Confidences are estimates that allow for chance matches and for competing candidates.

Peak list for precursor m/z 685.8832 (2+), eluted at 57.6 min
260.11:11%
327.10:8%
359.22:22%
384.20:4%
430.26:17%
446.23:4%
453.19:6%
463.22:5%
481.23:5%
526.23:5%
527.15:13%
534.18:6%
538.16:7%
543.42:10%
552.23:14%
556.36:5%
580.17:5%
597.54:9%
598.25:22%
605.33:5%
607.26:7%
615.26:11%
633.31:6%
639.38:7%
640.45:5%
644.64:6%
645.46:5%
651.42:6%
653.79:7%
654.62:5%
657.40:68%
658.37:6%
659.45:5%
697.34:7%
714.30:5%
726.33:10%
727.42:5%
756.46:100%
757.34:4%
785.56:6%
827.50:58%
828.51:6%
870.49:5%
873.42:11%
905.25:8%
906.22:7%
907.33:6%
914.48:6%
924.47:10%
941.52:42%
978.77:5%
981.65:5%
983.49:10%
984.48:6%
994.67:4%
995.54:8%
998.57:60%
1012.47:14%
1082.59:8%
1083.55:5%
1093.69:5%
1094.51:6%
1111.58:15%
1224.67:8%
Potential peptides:
1. GS[Formyl]SLGNAVNLAVLK (tentative, 45%)
2. GSS[Formyl]LGNAVNLAVLK (speculative, 35%)
Neutral mass: 1369.752 Da
Marked peaks (first sequence): b3 or y2 260.11; y3 359.22; y4 or b5 430.26; b6-H2O 526.23; b6-NH3 527.15; y5 543.42; y11++ 556.36; b7-NH3 598.25; b7 615.26; y6-H2O 639.38; y6 657.40; y6 iso1 658.37; b8-NH3 697.34; b8 714.30; y7 756.46; y7 iso1 757.34; y8 827.50; b10-NH3 or y9-NH3 924.47; y9 941.52; b11-NH3 995.54; y10 998.57; b11 1012.47; b12-NH3 1094.51; b12 or y11 1111.58; b13 1224.67

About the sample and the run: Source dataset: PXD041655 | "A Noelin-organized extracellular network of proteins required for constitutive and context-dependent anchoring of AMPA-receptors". Species in the dataset: Mus musculus and Rattus norvegicus. The sample: method: Orbitrap Elite, nanoLC-MS/MS, CID top-10, positive; genotype: wild type; treatment: affinity purification with anti-GluA1-4 antibody mix. The enzyme used for digestion was trypsin. The fragmentation method was CID. MS2 resolution: low (0.5 m/z tolerance).